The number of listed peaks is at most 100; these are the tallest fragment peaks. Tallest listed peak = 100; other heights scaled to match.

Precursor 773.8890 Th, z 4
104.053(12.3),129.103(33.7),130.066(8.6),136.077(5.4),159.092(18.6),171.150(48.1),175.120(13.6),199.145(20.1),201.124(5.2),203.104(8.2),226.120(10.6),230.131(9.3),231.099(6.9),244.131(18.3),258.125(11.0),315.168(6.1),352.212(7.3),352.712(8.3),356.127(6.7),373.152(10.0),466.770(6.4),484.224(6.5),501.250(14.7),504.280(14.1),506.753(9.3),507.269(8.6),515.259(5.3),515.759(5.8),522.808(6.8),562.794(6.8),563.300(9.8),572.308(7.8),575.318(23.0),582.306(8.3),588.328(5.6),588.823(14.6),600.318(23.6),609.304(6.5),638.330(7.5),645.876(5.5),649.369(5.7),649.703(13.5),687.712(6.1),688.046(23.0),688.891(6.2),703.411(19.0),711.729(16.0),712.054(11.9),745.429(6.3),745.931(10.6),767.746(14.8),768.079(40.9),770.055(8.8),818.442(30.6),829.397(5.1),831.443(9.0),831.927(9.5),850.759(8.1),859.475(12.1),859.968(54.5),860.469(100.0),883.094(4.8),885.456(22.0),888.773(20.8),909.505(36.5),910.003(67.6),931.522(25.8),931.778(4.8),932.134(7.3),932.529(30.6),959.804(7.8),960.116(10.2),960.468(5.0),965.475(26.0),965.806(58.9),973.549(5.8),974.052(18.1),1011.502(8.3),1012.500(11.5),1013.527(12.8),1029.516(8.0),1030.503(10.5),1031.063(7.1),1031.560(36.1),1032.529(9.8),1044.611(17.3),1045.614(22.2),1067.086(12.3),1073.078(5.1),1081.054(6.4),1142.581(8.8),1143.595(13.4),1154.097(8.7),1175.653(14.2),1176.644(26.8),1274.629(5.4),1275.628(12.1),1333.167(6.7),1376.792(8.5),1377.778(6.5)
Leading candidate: VVTENGWFAARPSGTEDVYKIYAESFR
Estimated confidence: very likely
Modifications: none
Elemental formula: C141H206N36O43
Theoretical neutral mass: 3091.5039 Da
Intensity explained: 20%
Bond coverage: 10 of 26
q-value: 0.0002
Neutral mass: 3091.527 Da
Order taken from the database: G6-W7, F8-D17, V18-Y19, I21-Y22, A23-F26
Assignments:
  136.08 Imm-Y
  159.09 Imm-W
  171.15 a2
  175.12 y1
  199.15 b2
  507.27 y8++
  609.30 y5
  638.33 y10++
  850.76 y22+++
  885.46 y7
  888.77 y23+++
  931.78 y24+++
  965.48 y25+++
  965.81 y25+++ iso1
  1013.53 y8
  1154.10 y20++
  1275.63 y22++
Probably mixed in: WADKVGGDISIMLLDKASLER/3 at m/z 773.08, with b2 258.13, b3 373.15, b4 501.25, y4 504.28, y5 575.32, b5 600.32, y6 703.41, y7 818.44, y8 931.52, y9 1044.61, y10 1175.65

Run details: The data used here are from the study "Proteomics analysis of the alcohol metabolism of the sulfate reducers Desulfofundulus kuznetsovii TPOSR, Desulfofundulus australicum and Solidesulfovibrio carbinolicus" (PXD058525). Experimental condition: material: cells; genotype: wild type; treatment: electron donor: ethanol; dose: 20 mM; medium: sulfate basal medium with cobalt and vitamin B12; time: mid-exponential phase. Proteins were subjected to digestion with trypsin. MS/MS on Orbitrap Exploris 480, fragmentation by HCD.